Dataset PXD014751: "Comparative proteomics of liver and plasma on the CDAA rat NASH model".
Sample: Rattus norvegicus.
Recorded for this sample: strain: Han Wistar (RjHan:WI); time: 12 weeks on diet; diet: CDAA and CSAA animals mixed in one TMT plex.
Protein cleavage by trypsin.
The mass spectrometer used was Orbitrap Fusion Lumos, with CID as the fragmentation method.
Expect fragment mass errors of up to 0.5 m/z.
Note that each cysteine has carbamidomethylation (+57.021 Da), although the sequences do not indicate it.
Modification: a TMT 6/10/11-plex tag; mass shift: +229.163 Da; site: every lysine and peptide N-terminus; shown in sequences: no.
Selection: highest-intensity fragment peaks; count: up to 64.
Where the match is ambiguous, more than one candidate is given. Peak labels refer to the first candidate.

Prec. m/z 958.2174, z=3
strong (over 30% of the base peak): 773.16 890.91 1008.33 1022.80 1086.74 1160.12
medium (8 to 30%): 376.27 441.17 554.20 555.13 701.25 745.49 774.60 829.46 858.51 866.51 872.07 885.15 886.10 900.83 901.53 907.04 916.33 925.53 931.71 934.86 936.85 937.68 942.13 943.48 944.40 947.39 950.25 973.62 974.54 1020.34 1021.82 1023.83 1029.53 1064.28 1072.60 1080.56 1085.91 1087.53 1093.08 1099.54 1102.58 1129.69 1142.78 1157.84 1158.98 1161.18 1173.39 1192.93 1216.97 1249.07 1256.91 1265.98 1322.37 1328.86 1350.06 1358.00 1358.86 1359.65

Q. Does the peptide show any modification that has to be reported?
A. No, there is none to report.

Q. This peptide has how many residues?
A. Residues: 20.

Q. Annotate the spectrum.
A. y(1) +K 376.27, y(5) 745.49, y(6) +L 858.51, y(7) +D 973.62, y(8) +E 1102.58, y(10) +LL 1328.86, y(14)^2 1022.80, y(19)^2 1265.98, b(7) 943.48, b(8) +E 1072.60, b(10)^2 +KD 773.16, b(11)^2 +L 829.46, b(12)^2 +L 886.10, b(14)^2 +ED 1008.33, b(16)^2 +LG 1093.08, b(18)^2 +QA 1192.93, b(19)^2 +L 1249.07, b(7)-H2O 925.53, b(7) isotope 944.40, y(7) isotope 974.54

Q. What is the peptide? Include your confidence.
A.
1. LSVGLEDEKDLLEDLGQALK (confidence 99%)

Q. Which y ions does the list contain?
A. y1, y5, y6, y7, y8, y10, y14 and y19.

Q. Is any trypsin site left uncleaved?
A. 1 skipped, after K9.

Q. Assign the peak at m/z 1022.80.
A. m/z 1022.80 = y(14)^2; the last 14 residues (DEKDLLEDLGQALK), charge 2+.

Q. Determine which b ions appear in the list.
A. b7, b8, b10, b11, b12, b14, b16, b18 and b19.